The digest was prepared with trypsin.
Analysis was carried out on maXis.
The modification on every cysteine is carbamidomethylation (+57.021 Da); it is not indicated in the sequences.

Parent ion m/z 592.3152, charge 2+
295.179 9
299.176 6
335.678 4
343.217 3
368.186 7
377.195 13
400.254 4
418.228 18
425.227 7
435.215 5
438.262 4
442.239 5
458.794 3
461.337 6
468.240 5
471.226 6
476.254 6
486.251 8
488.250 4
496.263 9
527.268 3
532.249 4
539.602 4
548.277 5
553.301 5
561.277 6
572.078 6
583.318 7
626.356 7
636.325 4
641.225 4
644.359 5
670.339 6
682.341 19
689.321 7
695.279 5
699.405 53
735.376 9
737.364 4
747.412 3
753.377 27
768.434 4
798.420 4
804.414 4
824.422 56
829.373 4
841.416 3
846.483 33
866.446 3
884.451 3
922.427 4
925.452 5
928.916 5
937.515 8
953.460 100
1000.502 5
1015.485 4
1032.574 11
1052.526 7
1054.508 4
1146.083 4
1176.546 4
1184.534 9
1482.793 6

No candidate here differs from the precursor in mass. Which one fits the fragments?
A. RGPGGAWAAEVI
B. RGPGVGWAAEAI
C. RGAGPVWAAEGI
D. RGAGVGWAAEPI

Answer: A
Totals of matched b and y ions: 8 for A, 1 for B, 2 for C and 1 for D.

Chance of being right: 0.99
Explained peaks: 953.460 [b10], 824.422 [b9], 753.377 [b8], 682.341 [b7], 377.195 [b8 2+], 735.376 [b8-H2O], 496.263 [b6], 1052.526 [b11], 425.227 [b5], 368.186 [b8-H2O 2+], 583.318 [parent-H2O 2+], 798.420 [y8-H2O]